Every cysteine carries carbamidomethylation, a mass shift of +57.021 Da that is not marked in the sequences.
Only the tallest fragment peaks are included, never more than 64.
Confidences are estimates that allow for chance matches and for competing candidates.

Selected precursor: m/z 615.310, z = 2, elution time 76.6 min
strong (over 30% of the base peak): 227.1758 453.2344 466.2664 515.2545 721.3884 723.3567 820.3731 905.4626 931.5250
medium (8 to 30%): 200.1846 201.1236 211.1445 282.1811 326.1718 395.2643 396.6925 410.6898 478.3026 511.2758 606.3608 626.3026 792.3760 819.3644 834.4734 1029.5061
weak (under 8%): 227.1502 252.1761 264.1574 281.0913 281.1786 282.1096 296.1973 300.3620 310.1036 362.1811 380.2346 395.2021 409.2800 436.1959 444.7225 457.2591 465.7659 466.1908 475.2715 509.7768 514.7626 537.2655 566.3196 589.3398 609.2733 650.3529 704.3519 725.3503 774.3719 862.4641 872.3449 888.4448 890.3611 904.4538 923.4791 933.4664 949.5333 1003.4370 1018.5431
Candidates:
  LILS[Phospho]PDMQAR[Label:13C(6)] | 0.99
Mods: phosphorylation on S4 and a heavy SILAC label on R10 | Calculated mass: 1228.5982 Da | Backbone bonds with an ion: 7 of 9 | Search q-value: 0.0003 | Protein: Helicase SRCAP (SRCAP, Q6ZRS2) | Position in protein: 1169-1178 | Taxon: Homo sapiens | Stretches of unproven order: A9-R10
Explained peaks:
y8-H3PO4	905.4626
y6	723.3567
b2	227.1758
y8-H3PO4(2+)	453.2344
y7-H3PO4	792.3760
y4	511.2758
y5	626.3026
y7-H3PO4(2+)	396.6925
y6(2+)	362.1811
LS[Phospho] internal	281.0913
y7	890.3611
y8	1003.4370
y3	380.2346
y2	252.1761
y7-H2O	872.3449
y9-H3PO4	1018.5431
y9-H3PO4(2+)	509.7768
b4-H3PO4	409.2800
precursor-H3PO4(2+)	566.3196
y5-NH3	609.2733

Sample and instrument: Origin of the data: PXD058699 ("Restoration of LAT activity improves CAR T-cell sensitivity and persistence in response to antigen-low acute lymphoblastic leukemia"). Sample: Homo sapiens. The sample: strain: Jurkat (CD22BBz CAR clone) co-incubated with NALM6; material: cells; time: 15 min co-incubation; extract: phosphopeptides (TiO2 and Fe-NTA enrichment); fraction: high pH fraction 6. Peptides were produced with trypsin as the protease. Instrument: Q Exactive HF-X (fragmentation by HCD).